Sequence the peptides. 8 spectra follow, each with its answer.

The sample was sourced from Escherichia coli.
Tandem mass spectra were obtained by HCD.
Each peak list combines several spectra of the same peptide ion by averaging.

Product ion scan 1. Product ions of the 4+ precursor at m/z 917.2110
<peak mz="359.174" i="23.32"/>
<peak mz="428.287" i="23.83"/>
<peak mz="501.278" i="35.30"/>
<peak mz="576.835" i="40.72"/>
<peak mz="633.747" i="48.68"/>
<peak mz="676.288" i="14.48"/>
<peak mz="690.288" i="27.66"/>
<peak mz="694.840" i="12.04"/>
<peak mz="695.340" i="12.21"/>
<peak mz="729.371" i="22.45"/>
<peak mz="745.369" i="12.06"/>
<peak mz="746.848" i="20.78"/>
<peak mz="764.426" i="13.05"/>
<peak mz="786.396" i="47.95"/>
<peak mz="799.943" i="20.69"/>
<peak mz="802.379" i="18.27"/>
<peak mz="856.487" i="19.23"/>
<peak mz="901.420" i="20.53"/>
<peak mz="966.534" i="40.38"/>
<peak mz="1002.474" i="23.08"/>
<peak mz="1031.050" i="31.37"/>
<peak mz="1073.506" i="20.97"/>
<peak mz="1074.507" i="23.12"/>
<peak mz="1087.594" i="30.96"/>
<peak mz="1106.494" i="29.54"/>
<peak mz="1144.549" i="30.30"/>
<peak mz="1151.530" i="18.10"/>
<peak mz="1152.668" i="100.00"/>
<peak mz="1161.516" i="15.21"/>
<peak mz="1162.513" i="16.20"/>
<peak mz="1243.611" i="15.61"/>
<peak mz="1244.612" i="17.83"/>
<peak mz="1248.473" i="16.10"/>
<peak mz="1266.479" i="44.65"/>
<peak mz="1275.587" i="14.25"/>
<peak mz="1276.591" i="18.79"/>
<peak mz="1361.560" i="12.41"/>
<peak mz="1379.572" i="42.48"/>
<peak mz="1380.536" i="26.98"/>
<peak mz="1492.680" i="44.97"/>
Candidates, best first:
* EGDYQRADESDLILEGYIAFLDPPKETTAPALK | 0.90
PTMs: none
Calculated monoisotopic mass: 3664.8148 Da
Backbone bonds with an ion: 10 of 32
Organism: Escherichia coli
Residues the ladder does not order: E1-D11, G16-Y17, F20-D22, P23-A29, P30-K33
Matched peaks:
y(4): 428.287
y(11)(2+): 576.835
b(11)(2+): 633.747
b(12)(2+): 690.288
y(14)(2+): 764.426
y(15)(2+): 799.943
y(16)(2+): 856.487
y(18)(2+): 966.534
y(19)(2+): 1031.050
y(20)(2+): 1087.594
y(11): 1152.668
b(11)-18: 1248.473
b(11): 1266.479
b(12)-18: 1361.560
b(12): 1379.572

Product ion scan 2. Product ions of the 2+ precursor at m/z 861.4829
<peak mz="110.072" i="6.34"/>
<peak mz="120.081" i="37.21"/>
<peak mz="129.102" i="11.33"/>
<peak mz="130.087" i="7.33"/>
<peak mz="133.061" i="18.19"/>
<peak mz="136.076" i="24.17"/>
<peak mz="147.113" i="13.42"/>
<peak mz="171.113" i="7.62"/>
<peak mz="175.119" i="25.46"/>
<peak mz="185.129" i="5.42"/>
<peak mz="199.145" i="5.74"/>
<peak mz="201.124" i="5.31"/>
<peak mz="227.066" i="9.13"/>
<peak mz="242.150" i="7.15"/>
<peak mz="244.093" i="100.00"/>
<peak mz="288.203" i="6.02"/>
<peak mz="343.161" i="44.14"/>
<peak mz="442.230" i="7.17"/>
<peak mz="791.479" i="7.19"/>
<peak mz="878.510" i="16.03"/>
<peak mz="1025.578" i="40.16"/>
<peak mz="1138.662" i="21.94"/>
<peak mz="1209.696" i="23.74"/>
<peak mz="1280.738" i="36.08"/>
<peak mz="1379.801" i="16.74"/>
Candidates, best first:
* DQVVAAIFSYLNLLR | 0.99
PTMs: none
Calculated monoisotopic mass: 1720.9512 Da
Backbone bonds with an ion: 10 of 14
Organism: Escherichia coli
Residues the ladder does not order: D1-Q2, Y10-L13
Matched peaks:
imm. F: 120.081
imm. Y: 136.076
int VA: 171.113
y(1): 175.119
int AI: 185.129
int VV: 199.145
b(2)-17: 227.066
int VAA: 242.150
b(2): 244.093
y(2): 288.203
b(3): 343.161
b(4): 442.230
y(6): 791.479
y(7): 878.510
y(8): 1025.578
y(9): 1138.662
y(10): 1209.696
y(11): 1280.738
y(12): 1379.801

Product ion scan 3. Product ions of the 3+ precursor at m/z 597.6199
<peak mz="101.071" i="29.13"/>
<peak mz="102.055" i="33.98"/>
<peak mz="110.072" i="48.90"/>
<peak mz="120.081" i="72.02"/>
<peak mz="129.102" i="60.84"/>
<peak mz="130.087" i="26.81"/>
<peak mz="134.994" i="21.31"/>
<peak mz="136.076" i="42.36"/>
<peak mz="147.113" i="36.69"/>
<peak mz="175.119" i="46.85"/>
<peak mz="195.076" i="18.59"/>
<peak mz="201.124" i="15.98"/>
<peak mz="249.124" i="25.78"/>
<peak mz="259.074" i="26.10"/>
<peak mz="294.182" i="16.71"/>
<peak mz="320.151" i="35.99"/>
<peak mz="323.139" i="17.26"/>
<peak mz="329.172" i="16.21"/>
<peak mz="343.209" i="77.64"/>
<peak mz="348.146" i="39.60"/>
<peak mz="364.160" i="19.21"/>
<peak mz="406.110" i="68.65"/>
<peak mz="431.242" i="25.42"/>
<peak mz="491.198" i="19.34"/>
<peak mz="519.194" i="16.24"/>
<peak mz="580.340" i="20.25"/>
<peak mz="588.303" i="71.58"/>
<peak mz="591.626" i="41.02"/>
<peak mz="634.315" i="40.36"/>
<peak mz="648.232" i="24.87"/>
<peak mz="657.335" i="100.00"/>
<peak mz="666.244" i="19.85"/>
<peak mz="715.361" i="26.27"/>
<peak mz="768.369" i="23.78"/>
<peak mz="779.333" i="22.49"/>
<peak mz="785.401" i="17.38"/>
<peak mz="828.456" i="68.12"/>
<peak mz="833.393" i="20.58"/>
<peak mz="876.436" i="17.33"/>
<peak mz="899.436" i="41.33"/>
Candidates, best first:
* EM(+15.99)M(+15.99)LELINQPEHFK | 0.99
PTMs: oxidation on M2 and oxidation on M3
Calculated monoisotopic mass: 1789.8379 Da
Backbone bonds with an ion: 8 of 13
Organism: Escherichia coli
Residues the ladder does not order: E1-E5, P10-E11
Matched peaks:
imm. Q: 101.071
a(1): 102.055
imm. H: 110.072
imm. F: 120.081
y(1)-18: 129.102
y(1)-17: 130.087
y(1): 147.113
b(2)-18: 259.074
y(2): 294.182
y(5)(2+): 329.172
int PEH: 364.160
b(3)-18: 406.110
y(3): 431.242
b(4)-18: 519.194
b(5)-18: 648.232
y(5): 657.335
b(5): 666.244
y(6)-17: 768.369
b(6): 779.333
y(6): 785.401
y(7): 899.436

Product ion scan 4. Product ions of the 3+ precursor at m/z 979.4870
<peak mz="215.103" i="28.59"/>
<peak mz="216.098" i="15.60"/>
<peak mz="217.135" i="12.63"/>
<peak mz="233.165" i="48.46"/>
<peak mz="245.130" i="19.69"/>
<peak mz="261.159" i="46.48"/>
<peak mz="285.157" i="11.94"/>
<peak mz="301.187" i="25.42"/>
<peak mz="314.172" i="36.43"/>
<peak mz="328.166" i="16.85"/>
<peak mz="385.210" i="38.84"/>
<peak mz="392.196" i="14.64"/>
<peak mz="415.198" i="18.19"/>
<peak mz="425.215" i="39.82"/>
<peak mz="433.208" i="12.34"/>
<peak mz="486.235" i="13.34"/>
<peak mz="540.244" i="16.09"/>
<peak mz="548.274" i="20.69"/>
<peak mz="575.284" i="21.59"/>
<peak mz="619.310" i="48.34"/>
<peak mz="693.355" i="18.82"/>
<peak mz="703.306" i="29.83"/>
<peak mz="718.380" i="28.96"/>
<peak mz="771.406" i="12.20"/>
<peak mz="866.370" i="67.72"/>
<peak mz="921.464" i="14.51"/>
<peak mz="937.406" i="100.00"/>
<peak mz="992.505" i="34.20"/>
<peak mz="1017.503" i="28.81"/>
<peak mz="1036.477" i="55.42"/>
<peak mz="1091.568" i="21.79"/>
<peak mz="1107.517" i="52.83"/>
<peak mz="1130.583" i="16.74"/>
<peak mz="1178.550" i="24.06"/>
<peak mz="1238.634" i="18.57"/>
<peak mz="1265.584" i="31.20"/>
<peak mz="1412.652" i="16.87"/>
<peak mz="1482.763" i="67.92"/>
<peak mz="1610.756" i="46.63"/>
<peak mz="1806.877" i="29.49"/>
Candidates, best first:
* DVVAYAVQNGIPVPTFSAAVAYYDSYR | 0.99
PTMs: none
Calculated monoisotopic mass: 2935.4392 Da
Backbone bonds with an ion: 19 of 26
Organism: Escherichia coli
Residues the ladder does not order: D1-V2, Q8-G10, P12-V13, P14-T15, S25-R27
Matched peaks:
b(2): 215.103
int NGI: 285.157
b(3): 314.172
b(4): 385.210
y(3): 425.215
int PTFS: 433.208
y(4): 540.244
b(5): 548.274
int PTFSAA: 575.284
b(6): 619.310
y(5): 703.306
b(7): 718.380
y(6): 866.370
y(7): 937.406
b(10): 1017.503
y(8): 1036.477
y(9): 1107.517
b(11): 1130.583
y(10): 1178.550
y(11): 1265.584
y(12): 1412.652
y(14): 1610.756
y(16): 1806.877

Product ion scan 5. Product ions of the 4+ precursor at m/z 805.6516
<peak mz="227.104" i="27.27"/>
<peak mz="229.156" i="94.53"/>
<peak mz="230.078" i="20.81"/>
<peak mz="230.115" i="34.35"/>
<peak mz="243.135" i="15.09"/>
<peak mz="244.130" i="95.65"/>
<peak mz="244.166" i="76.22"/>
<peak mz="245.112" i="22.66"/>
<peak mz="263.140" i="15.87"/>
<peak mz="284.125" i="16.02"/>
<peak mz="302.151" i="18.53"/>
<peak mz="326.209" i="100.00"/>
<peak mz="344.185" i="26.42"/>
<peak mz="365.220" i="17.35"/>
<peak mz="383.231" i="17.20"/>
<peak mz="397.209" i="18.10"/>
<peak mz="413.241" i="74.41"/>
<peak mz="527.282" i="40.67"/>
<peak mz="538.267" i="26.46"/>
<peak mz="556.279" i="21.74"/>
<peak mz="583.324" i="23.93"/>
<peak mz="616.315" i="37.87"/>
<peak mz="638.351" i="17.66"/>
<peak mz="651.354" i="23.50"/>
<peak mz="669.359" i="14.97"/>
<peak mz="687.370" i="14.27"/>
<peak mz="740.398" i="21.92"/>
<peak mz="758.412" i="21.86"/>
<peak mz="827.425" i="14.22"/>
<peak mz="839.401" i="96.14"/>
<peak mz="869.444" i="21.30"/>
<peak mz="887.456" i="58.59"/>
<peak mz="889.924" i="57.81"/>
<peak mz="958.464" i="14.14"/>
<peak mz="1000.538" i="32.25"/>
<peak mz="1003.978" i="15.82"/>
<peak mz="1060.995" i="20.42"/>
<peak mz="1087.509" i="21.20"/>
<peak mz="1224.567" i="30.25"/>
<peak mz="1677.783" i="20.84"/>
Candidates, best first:
* EPVFTLAELVNDITPENLHENIDWGEPK | 0.99
PTMs: none
Calculated monoisotopic mass: 3218.5772 Da
Backbone bonds with an ion: 14 of 27
Organism: Escherichia coli
Residues the ladder does not order: E1-P2, V3-L6, D12-I13, P15-L18, N21-D23, W24-E26, P27-K28
Matched peaks:
b(2): 227.104
int ND: 230.078
int EL: 243.135
y(2): 244.166
int GEP: 284.125
int AELV: 413.241
b(5)-18: 556.279
y(5): 616.315
b(6)-18: 669.359
b(6): 687.370
b(7)-18: 740.398
b(7): 758.412
y(14)(2+): 839.401
b(8)-18: 869.444
b(8): 887.456
y(15)(2+): 889.924
y(8): 958.464
b(9): 1000.538
y(17)(2+): 1003.978
y(18)(2+): 1060.995
y(9): 1087.509
y(10): 1224.567
y(14): 1677.783

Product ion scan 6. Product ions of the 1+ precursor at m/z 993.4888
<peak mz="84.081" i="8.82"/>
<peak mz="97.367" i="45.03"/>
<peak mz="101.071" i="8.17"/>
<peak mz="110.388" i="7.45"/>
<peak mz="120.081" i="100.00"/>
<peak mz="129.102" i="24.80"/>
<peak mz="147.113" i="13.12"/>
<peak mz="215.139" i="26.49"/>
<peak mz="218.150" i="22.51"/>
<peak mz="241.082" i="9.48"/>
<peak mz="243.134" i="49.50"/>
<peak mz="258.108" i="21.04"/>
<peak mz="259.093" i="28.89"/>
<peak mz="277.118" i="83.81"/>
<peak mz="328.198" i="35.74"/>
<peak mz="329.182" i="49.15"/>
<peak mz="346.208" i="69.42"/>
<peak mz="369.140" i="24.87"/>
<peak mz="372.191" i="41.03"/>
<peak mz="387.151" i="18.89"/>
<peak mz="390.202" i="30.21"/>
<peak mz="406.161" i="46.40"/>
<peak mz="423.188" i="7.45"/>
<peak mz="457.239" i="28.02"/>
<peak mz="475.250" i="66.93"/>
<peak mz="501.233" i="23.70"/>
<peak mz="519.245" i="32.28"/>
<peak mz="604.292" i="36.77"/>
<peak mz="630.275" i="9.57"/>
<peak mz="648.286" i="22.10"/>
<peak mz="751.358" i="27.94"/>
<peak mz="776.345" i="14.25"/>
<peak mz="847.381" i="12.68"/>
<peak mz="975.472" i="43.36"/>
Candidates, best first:
* ELFEEQAK | 0.99
PTMs: none
Calculated monoisotopic mass: 992.4815 Da
Backbone bonds with an ion: 6 of 7
Organism: Escherichia coli
Residues the ladder does not order: E1-L2
Matched peaks:
imm. K-17: 84.081
imm. Q: 101.071
imm. F: 120.081
y(1)-18: 129.102
y(1): 147.113
a(2): 215.139
y(2): 218.150
int EE-18: 241.082
b(2): 243.134
int EQ: 258.108
int EE: 259.093
int FE: 277.118
y(3)-18: 328.198
y(3): 346.208
int EEQ-18: 369.140
int EEQ: 387.151
b(3): 390.202
int FEE: 406.161
y(4)-18: 457.239
y(4): 475.250
b(4)-18: 501.233
b(4): 519.245
y(5): 604.292
b(5)-18: 630.275
b(5): 648.286
y(6): 751.358
b(6): 776.345
b(7): 847.381
parent-18: 975.472

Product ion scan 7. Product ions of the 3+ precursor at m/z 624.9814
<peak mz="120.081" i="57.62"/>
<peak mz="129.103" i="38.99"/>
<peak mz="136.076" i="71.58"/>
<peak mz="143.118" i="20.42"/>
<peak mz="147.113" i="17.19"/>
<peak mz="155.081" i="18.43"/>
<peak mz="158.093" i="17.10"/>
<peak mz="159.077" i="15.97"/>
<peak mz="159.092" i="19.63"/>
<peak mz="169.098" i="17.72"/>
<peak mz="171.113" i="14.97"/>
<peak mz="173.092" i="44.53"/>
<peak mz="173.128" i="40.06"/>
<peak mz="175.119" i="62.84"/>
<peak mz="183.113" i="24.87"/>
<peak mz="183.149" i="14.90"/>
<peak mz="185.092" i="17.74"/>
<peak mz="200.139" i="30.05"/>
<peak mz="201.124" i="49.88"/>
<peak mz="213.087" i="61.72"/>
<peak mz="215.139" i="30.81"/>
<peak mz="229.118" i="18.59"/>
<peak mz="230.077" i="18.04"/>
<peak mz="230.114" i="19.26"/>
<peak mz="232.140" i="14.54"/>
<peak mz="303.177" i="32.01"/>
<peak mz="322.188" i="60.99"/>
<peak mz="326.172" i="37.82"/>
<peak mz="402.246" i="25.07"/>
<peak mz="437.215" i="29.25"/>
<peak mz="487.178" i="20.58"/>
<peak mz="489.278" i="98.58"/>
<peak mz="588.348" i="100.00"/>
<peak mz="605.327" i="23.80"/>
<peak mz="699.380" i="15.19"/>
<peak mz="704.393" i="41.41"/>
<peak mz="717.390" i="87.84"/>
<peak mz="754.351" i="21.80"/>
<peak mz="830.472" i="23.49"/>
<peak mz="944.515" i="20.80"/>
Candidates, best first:
* DNQELESLNIEVSVAGR | 0.99
PTMs: none
Calculated monoisotopic mass: 1871.9225 Da
Backbone bonds with an ion: 11 of 16
Organism: Escherichia coli
Residues the ladder does not order: D1-N2, Q3-E4, L5-L8
Matched peaks:
y(1)-17: 158.093
y(1): 175.119
b(2): 230.077
y(2): 232.140
y(3): 303.177
y(4): 402.246
b(4): 487.178
y(5): 489.278
y(6): 588.348
y(7)-18: 699.380
y(7): 717.390
y(8): 830.472
y(9): 944.515

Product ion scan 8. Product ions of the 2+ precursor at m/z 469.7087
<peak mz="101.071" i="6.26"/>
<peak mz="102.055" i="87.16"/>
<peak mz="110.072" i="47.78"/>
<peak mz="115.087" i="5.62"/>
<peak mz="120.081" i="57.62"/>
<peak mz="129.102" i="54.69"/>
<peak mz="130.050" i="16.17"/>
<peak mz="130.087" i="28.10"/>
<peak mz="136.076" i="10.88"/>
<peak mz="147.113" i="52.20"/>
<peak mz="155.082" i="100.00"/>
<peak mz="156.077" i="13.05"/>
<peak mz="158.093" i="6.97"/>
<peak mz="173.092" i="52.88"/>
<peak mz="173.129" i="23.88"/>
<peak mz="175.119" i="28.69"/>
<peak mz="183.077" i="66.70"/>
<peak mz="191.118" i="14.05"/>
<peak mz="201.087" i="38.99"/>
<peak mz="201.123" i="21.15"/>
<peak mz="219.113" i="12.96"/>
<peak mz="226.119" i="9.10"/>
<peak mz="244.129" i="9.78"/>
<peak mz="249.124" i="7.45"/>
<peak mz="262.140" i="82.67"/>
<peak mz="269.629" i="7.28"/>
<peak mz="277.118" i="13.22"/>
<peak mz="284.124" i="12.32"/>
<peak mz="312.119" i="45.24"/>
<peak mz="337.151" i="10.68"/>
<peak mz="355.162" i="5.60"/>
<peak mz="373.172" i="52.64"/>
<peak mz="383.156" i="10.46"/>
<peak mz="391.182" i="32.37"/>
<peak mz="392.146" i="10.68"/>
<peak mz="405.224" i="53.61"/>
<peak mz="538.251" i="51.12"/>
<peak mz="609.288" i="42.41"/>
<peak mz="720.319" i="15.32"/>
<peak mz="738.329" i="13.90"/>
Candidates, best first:
* EAEAFEDK | 0.99
PTMs: none
Calculated monoisotopic mass: 937.4029 Da
Backbone bonds with an ion: 6 of 7
Organism: Escherichia coli
Residues the ladder does not order: E1-A2
Matched peaks:
a(1): 102.055
imm. F: 120.081
y(1)-18: 129.102
y(1)-17: 130.087
y(1): 147.113
a(2): 173.092
b(2)-18: 183.077
int AF-28: 191.118
b(2): 201.087
int AF: 219.113
y(2)-18: 244.129
int FE-28: 249.124
y(2): 262.140
y(4)(2+): 269.629
int FE: 277.118
b(3)-18: 312.119
y(3)-18: 373.172
b(4)-18: 383.156
y(3): 391.182
int FED: 392.146
y(4): 538.251
y(5): 609.288
y(6)-18: 720.319
y(6): 738.329